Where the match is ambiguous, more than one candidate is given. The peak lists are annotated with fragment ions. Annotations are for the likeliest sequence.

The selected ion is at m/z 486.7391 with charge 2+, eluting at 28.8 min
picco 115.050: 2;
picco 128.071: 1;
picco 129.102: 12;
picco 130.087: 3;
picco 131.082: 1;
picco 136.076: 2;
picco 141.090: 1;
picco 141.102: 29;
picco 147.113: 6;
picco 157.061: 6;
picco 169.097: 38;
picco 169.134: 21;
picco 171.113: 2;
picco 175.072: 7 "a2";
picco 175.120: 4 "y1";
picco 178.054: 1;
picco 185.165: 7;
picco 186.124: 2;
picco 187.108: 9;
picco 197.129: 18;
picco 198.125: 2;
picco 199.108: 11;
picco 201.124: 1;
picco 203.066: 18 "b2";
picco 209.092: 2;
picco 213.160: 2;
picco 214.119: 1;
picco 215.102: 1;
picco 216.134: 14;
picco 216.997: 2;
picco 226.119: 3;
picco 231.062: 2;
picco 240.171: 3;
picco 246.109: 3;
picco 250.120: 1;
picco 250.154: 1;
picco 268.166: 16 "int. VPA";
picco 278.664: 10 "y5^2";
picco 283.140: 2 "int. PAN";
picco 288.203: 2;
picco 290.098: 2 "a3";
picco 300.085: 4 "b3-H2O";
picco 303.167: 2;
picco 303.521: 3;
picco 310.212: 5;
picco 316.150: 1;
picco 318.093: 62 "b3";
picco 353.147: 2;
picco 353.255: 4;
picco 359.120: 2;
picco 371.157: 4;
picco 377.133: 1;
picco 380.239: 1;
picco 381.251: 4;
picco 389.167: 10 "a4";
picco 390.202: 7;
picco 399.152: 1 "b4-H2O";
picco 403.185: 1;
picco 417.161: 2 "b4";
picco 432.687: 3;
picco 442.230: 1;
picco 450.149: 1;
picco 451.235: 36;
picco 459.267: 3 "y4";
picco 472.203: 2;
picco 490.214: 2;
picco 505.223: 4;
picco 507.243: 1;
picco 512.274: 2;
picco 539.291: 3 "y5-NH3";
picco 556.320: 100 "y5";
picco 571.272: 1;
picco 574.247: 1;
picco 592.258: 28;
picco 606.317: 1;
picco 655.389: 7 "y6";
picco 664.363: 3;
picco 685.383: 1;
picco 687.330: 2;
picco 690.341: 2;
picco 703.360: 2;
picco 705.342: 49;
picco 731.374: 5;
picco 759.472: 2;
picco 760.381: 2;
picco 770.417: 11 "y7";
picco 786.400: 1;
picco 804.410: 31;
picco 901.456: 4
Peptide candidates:
1. SDDVPANVR | good, 90%
Modified residues: none
Share of listed intensity explained: 38%
Bonds covered: 5 of 8
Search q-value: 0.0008
Order taken from the database: S1-D2, A6-V8

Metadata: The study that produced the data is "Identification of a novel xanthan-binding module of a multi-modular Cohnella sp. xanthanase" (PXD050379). Species: Cohnella sp. Experimental condition: strain: 56 VKM B-36720; genome: JAZDQE000000000; material: culture supernatant (secretome); extract: in-gel tryptic digest. Proteolytic enzyme: trypsin. Instrument: Q Exactive HF (fragmentation by HCD).